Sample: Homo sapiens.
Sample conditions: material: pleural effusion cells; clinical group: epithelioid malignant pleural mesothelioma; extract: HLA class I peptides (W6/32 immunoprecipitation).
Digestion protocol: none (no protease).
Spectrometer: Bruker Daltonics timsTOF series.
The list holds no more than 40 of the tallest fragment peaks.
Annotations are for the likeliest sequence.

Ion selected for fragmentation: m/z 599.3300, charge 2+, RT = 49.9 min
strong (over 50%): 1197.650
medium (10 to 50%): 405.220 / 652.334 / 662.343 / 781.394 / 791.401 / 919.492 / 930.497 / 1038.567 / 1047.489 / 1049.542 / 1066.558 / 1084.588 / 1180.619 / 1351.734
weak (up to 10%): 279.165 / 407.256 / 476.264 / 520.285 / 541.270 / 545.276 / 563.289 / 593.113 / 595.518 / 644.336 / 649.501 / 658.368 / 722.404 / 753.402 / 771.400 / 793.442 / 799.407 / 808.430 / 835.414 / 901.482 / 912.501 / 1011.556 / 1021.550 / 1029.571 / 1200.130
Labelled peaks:
279.165,y2 +FL
407.256,y3 +K
722.404,y6 +SLD
793.442,y7 +A
930.497,y8 +H
1029.571,y9 +V
405.220,b4
476.264,b5 +A
563.289,b6 +S
791.401,b8 +LD
919.492,b9 +K
1066.558,b10 +F
912.501,y8-H2O
1011.556,y9-H2O
545.276,b6-H2O
658.368,b7-H2O
901.482,b9-H2O
1049.542,b10-NH3
1038.567,a10
1197.650,parent
Ranking:
1. PAVHASLDKFL (99%)
PTMs: none | Explained intensity: 70% | Order taken from the database: P1-A2, L7-D8